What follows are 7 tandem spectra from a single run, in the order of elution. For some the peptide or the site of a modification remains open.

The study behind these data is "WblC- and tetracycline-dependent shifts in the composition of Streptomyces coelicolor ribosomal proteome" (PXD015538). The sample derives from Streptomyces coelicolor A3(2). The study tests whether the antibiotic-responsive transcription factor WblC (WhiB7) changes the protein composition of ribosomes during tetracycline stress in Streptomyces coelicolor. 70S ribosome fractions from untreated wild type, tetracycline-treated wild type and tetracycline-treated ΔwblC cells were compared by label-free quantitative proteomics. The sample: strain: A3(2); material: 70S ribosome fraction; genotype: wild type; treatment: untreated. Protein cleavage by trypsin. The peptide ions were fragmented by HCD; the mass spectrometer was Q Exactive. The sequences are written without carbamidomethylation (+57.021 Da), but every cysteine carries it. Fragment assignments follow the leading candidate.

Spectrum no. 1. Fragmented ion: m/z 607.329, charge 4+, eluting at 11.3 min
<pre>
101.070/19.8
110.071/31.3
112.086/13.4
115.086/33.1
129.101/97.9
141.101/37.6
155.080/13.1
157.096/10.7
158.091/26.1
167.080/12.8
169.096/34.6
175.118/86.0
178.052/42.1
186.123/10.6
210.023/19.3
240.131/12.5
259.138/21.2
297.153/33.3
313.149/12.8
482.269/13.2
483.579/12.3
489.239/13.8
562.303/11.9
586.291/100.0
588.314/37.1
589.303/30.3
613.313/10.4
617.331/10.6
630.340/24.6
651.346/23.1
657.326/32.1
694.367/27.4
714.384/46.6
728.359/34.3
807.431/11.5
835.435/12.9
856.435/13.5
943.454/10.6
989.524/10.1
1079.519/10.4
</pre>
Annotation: none made
Best match: not identified

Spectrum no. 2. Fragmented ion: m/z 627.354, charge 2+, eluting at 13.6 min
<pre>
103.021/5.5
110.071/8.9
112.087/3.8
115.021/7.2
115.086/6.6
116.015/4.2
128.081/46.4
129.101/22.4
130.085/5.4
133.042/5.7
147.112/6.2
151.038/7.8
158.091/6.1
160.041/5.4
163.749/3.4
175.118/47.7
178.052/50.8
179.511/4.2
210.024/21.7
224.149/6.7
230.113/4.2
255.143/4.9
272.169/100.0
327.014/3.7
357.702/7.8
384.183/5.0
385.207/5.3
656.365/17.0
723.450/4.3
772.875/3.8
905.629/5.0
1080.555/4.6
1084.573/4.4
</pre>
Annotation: none made
Best match: unassigned

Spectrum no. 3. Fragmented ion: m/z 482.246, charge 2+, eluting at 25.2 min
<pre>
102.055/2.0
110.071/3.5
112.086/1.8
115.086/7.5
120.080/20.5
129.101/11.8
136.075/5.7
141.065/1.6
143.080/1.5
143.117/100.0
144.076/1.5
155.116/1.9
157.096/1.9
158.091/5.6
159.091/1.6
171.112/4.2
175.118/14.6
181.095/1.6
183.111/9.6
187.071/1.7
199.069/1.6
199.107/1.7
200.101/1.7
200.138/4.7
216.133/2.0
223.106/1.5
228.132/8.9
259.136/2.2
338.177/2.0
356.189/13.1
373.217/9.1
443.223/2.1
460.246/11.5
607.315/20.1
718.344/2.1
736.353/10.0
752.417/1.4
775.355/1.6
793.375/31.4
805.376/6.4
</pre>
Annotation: none made
Best match: not identified

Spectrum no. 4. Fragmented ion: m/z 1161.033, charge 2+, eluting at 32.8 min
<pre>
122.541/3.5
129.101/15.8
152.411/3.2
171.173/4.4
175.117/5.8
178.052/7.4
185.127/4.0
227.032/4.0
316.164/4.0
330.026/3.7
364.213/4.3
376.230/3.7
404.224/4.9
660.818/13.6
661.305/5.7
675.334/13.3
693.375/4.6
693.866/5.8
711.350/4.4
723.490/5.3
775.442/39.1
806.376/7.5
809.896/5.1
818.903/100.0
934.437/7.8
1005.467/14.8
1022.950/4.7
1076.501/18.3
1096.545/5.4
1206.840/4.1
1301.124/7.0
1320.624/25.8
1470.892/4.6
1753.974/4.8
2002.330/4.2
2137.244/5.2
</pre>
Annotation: none made
Best match: unassigned

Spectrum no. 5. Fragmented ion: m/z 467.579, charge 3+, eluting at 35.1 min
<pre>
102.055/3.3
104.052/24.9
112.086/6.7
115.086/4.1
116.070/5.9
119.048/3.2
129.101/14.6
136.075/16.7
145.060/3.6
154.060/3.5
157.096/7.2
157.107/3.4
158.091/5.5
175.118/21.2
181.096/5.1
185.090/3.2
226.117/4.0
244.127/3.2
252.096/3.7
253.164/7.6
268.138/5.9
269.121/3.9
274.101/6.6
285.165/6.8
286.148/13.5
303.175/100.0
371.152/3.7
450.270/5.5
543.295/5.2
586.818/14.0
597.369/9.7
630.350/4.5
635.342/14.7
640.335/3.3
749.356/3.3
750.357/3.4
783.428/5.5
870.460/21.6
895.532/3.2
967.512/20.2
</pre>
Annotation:
102.055: E immonium
104.052: M immonium
112.086: R-NH3 immonium
145.060: internal-SG
157.096: internal-PS-CO
157.107: y1-H2O
158.091: y1-NH3
175.118: y1
185.090: internal-PS
274.101: internal-SGE
285.165: y2-H2O
286.148: y2-NH3
303.175: y2
371.152: internal-PSGE
450.270: y7++
586.818: y10++
630.350: y5
635.342: y11++
640.335: internal-PSGEIR
Best match: MPSGEIRLVDQR [very strong]
Taxon: Streptomyces coelicolor

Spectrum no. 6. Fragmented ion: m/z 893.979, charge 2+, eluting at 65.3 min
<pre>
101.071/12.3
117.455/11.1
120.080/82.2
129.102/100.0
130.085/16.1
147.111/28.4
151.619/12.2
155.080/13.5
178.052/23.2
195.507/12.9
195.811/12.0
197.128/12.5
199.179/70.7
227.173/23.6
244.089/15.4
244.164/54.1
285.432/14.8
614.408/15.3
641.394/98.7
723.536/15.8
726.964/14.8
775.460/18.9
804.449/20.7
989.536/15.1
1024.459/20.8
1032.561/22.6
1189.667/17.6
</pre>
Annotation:
129.102: y1-H2O
130.085: y1-NH3
147.111: y1
199.179: a2
227.173: b2
244.089: internal-AGD
641.394: y7
804.449: y8
1032.561: y10
Best match: LLAGDADVEVYPGIAGVK [strong]
Taxon: Streptomyces coelicolor

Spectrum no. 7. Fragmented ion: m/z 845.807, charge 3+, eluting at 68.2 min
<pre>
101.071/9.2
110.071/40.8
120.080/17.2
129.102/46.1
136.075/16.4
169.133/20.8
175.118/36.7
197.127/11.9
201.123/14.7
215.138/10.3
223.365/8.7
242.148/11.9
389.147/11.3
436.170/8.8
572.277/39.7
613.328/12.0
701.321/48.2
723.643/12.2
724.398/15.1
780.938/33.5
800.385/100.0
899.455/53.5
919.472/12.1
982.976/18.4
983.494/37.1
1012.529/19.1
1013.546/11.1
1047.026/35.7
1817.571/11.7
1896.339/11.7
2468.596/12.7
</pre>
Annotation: none made
Best match: none found